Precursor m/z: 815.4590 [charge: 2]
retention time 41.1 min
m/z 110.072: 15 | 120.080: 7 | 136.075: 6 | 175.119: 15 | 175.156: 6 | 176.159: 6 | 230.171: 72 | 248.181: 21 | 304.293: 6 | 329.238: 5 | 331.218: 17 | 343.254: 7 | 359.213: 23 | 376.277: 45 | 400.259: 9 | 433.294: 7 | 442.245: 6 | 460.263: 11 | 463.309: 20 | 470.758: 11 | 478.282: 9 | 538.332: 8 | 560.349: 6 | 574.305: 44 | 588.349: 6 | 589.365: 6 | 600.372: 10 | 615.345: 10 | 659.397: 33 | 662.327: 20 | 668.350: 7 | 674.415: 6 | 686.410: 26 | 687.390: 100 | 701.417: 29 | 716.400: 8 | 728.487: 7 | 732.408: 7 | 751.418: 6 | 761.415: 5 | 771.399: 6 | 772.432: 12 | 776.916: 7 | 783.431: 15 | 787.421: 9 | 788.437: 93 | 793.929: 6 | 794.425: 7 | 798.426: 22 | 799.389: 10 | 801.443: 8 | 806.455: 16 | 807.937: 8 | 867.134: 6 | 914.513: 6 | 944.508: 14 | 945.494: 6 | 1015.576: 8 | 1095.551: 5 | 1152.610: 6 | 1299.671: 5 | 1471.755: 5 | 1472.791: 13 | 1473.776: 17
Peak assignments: whole tag at 230.17 | y1 at 376.28 | y3 at 686.41 | b1 at 331.22 | precursor-H2O^2 at 806.46 | y4-H2O at 783.43 | imm H at 110.07 | b6 at 944.51 | b3 at 615.35 | b2 at 478.28 | y6 at 1015.58 | y4 at 801.44 | b4 at 716.40 | imm F at 120.08 | y7 at 1152.61 | y5 at 914.51 | imm Y at 136.08 | y8 at 1299.67
Putative peptide: [TMT6plex]-TFHTLDFYK[TMT6plex]
Chance of being right: 0.99
Mods: a TMT 6/10/11-plex tag on the N-terminus and a TMT 6/10/11-plex tag on K9
Elemental formula: C73[13C]8H118N14[15N]2O19
Theoretical neutral mass: 1628.8968 Da
Backbone bonds with an ion: 7 of 8
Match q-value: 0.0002
Source protein: Large ribosomal subunit protein mL38 (Mrpl38, Q5PQN9)
Organism: Rattus norvegicus
Observed mass: 1628.903 Da
Order taken from the database: F7-Y8

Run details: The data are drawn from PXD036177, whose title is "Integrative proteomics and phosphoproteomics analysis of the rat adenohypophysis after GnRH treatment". Biological source: Rattus norvegicus. The sample: material: adenohypophysis; multiplexed conditions: negative control and GnRH (gonadorelin) treated. Enzyme: trypsin. Spectra were recorded on Q Exactive HF using HCD fragmentation.